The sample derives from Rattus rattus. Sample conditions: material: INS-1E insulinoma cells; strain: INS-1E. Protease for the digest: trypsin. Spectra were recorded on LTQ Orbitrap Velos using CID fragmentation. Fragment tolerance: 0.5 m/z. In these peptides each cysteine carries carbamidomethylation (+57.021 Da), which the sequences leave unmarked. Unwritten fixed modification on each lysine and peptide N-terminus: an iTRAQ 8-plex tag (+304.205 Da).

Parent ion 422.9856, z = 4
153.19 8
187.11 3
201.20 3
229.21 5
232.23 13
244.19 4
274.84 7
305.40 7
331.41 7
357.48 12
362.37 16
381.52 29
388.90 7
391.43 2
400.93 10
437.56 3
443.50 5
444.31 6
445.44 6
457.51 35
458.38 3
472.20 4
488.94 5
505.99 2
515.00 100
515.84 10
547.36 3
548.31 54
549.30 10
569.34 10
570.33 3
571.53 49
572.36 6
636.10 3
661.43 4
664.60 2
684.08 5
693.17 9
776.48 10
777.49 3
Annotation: 515.00 = y9++; 548.31 = b3; 571.53 = y10++; 457.51 = y8++; 381.52 = y10+++; 362.37 = b1; 232.23 = y2; 357.48 = y6++; 549.30 = b3 M+1; 400.93 = y7++; 776.48 = b5; 445.44 = b6++; 444.31 = y4; 488.94 = b7++; 661.43 = b4; 636.10 = y11++; 777.49 = b5 M+1; 664.60 = y12++; 391.43 = a2
Call: GGELDISLRPDGR
Posterior probability: 99%
PTMs: only the fixed ones
Matched intensity: 76%
Backbone bonds with an ion: 9 of 12
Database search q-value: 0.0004
Residues whose order the peaks leave open: L8-R9, P10-D11, G12-R13